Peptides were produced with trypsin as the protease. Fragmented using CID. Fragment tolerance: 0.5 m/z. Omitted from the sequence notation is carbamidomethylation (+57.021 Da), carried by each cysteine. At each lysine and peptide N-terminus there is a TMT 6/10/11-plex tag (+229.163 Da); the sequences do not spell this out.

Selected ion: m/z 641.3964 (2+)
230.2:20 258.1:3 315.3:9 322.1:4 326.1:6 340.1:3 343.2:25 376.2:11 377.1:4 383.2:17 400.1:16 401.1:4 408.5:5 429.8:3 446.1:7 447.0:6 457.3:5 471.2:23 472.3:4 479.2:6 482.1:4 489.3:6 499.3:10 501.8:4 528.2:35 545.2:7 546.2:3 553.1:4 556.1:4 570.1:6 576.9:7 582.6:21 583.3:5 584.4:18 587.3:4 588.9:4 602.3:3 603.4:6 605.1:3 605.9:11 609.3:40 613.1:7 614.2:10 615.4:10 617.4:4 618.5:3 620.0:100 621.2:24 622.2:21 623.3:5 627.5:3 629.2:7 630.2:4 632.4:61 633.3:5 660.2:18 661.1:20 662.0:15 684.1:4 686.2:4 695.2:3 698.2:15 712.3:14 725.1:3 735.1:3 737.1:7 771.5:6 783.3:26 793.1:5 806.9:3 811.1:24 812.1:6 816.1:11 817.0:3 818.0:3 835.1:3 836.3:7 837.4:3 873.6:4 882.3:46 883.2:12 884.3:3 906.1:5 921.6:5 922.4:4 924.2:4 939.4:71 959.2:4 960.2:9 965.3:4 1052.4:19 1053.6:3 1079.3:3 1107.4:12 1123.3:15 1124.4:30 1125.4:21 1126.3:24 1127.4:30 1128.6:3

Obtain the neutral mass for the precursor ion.
Taking the proton mass 1.00728 off the m/z and then multiplying by 2 gives 1280.778 Da.

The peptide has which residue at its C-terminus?
Arginine, symbol R.

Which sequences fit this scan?
LQLQAVGPAR [secure]

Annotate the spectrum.
mz,ion
315.3,a1
326.1,y3-NH3
343.2,b1 or y3
400.1,y4
401.1,y4 isotope
471.2,b2
472.3,b2 isotope
482.1,y5-NH3
499.3,y5
584.4,b3
632.4,precursor-H2O++
695.2,b4-NH3
698.2,y7
712.3,b4
783.3,b5
882.3,b6
883.2,b6 isotope
939.4,y9

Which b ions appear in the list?
b2, b3, b4, b5 and b6.